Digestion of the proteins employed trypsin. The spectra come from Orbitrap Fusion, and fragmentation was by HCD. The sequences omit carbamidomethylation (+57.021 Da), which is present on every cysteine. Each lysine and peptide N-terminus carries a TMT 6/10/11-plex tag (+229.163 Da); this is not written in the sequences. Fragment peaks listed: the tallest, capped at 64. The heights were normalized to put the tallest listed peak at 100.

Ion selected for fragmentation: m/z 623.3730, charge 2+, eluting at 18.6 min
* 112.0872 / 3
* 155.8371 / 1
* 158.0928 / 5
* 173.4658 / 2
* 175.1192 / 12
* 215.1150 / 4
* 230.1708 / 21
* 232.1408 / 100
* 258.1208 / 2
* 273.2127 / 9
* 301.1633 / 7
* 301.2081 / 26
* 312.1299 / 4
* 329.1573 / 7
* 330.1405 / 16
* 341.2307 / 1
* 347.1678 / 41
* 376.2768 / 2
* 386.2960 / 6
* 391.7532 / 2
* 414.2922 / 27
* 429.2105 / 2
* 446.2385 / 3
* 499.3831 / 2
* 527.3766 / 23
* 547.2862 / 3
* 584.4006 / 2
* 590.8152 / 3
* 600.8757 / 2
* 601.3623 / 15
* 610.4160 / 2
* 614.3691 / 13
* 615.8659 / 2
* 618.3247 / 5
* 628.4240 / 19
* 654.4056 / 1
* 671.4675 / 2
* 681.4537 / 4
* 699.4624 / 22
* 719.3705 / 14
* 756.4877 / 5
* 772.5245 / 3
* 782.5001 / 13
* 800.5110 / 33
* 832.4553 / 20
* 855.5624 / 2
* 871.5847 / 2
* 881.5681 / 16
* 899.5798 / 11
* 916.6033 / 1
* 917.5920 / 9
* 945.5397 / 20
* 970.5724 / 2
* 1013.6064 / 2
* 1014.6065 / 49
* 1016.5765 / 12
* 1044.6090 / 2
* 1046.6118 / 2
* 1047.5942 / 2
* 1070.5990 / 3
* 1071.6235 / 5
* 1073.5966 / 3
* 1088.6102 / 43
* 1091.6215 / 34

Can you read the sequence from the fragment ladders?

Precursor m/z = 623.3730, charge = 2+, neutral mass = 1244.731 Da.

y ions read from the C-terminal end; the starting point is water plus a proton (19.018):
y1 175.1192: +156.1014 = R
y2 232.1408: +57.0216 = G
y3 347.1678: +115.0270 = possibly D
y4 446.2385: +99.0707 = V
y5 547.2862: +101.0477 = T
y6 618.3247: +71.0385 = A
y7 719.3705: +101.0458 = T
y8 832.4553: +113.0848 = L/I
y9 945.5397: +113.0844 = L/I
Subtract the last y ion from the whole peptide (MH+): 300.20 = A with the terminal +229.16

From the N-terminus, the b series, with one proton (1.007) as its origin:
b1 301.2081: +300.2008 = A with the terminal +229.16
b2 414.2922: +113.0841 = L/I
b3 527.3766: +113.0844 = L/I
b4 628.4240: +101.0474 = T
b5 699.4624: +71.0384 = A
b6 800.5110: +101.0486 = T
b7 899.5798: +99.0688 = V
b8 1014.6065: +115.0267 = possibly D
b9 1071.6235: +57.0170 = G
The gap from the last b ion to the whole peptide (MH+, less water) is 156.10, which corresponds to R

Combined: ALLTATV[115.0267 Da]GR. These steps give only the mass of each gap. L is written for L/I.

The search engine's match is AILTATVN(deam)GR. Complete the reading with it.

115.0267 Da is N(deam), whose residues add up to 115.027.
Its calculated mass is 1244.729 Da, and the precursor gives 1244.731.

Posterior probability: 99%
Identified fragments: 232.1408 y2 | 1014.6065 b8 | 347.1678 y3 | 800.5110 b6 | 414.2922 b2 | 301.2081 b1 | 527.3766 b3 | 699.4624 b5 | 230.1708 cleaved tag | 945.5397 y9 | 832.4553 y8 | 628.4240 b4 | 881.5681 b7-18 | 330.1405 y3-17 | 719.3705 y7 | 614.3691 p-18^2 | 782.5001 b6-18 | 175.1192 y1 | 899.5798 b7 | 273.2127 a1 | 329.1573 y3-18 | 386.2960 a2 | 158.0928 y1-17 | 618.3247 y6 | 1071.6235 b9 | 215.1150 y2-17 | 681.4537 b5-18 | 547.2862 y5 | 446.2385 y4 | 112.0872 R-17 immonium | 871.5847 a7 | 429.2105 y4-17 | 610.4160 b4-18 | 671.4675 a5 | 499.3831 a3